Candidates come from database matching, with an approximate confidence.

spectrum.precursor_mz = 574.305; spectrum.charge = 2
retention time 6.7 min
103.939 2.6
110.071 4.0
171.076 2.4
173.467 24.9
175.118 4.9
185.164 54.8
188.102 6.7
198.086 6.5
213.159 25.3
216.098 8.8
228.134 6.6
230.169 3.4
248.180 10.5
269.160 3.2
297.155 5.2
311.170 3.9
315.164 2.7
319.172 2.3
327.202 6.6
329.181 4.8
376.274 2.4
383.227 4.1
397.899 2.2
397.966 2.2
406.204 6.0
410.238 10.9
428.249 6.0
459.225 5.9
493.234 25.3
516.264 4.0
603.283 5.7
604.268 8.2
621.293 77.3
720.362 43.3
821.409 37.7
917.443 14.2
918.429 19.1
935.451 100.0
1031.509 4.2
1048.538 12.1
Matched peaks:
- 175.118: y1 +R
- 319.172: y3 +GS
- 406.204: y4 +S
- 493.234: y5 +S
- 621.293: y6 +Q
- 720.362: y7 +V
- 821.409: y8 +T
- 935.451: y9 +N
- 1048.538: y10 +L
- 213.159: b2 +VL
- 327.202: b3 +N
- 428.249: b4 +T
- 603.283: y6-H2O
- 604.268: y6-NH3
- 917.443: y9-H2O
- 918.429: y9-NH3
- 459.225: y9-H2O++
- 1031.509: y10-NH3
- 410.238: b4-H2O
- 185.164: a2
- 188.102: internal NT-CO
- 198.086: internal NT-H2O
- 216.098: internal NT
- 228.134: internal LN
- 297.155: internal NTV-H2O
- 311.170: internal LNT-H2O
- 315.164: internal NTV
- 329.181: internal LNT
Sequences that fit:
1. VLNTVQSSGSR	very strong, 99%
Formula: C46H82N16O18
Monoisotopic mass: 1146.5993 Da
Explained intensity: 89%
Species: Chaetomium thermophilum
Observed mass: 1146.595 Da

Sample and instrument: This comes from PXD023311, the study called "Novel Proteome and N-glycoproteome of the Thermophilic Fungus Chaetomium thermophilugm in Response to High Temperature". Sample organism: Thermochaetoides thermophila. Digestion of the proteins employed trypsin. Acquired on Q Exactive Plus with HCD.